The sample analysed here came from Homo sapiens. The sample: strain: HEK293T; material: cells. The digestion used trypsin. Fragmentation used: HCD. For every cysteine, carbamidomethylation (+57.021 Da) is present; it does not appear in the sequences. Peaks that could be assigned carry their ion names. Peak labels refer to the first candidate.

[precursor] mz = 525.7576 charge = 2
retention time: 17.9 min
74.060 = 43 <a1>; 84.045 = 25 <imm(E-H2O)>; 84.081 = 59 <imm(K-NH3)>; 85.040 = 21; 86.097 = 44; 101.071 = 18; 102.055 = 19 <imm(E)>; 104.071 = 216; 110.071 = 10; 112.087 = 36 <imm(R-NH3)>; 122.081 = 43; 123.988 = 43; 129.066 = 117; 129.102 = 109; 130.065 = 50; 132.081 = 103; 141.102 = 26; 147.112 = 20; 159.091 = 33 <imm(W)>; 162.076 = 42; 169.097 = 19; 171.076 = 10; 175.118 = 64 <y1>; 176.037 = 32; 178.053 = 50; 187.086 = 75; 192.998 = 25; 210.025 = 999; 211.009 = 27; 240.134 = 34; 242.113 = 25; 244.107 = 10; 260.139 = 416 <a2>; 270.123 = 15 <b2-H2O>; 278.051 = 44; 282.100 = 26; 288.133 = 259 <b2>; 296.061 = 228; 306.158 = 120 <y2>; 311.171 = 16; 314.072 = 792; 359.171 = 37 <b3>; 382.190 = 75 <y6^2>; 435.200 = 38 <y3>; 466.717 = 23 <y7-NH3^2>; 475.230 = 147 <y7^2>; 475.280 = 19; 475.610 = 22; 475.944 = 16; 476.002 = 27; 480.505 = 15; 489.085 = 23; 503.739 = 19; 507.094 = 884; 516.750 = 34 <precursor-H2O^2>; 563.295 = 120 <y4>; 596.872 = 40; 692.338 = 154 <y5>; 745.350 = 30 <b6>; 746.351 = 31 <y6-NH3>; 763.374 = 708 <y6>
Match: TWAEKEMR 99%
PTMs: none
Monoisotopic mass: 1049.4964 Da
Backbone bonds with an ion: 7 of 7
Protein: Serine/threonine-protein kinase RIO1 (RIOK1, Q9BRS2)
Order not shown by the fragments: none